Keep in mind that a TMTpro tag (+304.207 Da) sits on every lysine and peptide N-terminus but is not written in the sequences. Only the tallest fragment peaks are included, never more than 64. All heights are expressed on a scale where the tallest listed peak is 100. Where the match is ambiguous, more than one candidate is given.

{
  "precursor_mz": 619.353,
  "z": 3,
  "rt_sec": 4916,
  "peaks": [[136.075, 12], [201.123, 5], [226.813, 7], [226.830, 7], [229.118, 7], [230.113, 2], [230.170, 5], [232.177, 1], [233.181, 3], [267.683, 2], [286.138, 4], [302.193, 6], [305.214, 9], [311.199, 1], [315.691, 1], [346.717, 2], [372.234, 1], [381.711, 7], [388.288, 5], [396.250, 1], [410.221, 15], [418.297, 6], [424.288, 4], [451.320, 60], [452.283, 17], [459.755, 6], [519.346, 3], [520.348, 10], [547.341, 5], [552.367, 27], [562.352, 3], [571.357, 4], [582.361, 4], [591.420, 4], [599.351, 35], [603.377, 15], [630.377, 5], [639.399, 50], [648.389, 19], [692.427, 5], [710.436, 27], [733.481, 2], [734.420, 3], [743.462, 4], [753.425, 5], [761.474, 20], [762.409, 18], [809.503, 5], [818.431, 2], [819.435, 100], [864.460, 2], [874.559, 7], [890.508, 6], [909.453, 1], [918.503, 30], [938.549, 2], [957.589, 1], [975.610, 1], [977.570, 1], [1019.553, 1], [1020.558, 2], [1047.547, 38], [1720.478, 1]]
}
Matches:
- FFYGVEVASTK - 0.99
Elemental formula: C76[13C]14H136N14[15N]4O23; Calculated mass: 1855.0377 Da; Matched intensity: 71%; Bonds covered: 10 of 10; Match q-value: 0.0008; Source protein: Major outer membrane protein (Bd0427, Q6MQN4); Location: 248-258; Species: Bdellovibrio bacteriovorus; Termini: one end was not made by the enzyme
Ion assignments:
  136.075 Y immonium
  201.123 int VE-CO
  229.118 int VE
  267.683 y2-H2O++
  286.138 int GVE
  305.214 intact tag
  311.199 y3-H2O++
  346.717 y4-H2O++
  396.250 y5-H2O++
  424.288 a1
  451.320 y1
  452.283 b1
  552.367 y2
  571.357 a2
  599.351 b2
  639.399 y3
  692.427 y4-H2O
  710.436 y4
  734.420 a3
  762.409 b3
  809.503 y5
  819.435 b4
  890.508 a5
  918.503 b5
  938.549 y6
  1019.553 a6
  1047.547 b6

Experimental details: The digestion used trypsin. Source instrument: Orbitrap Fusion Lumos.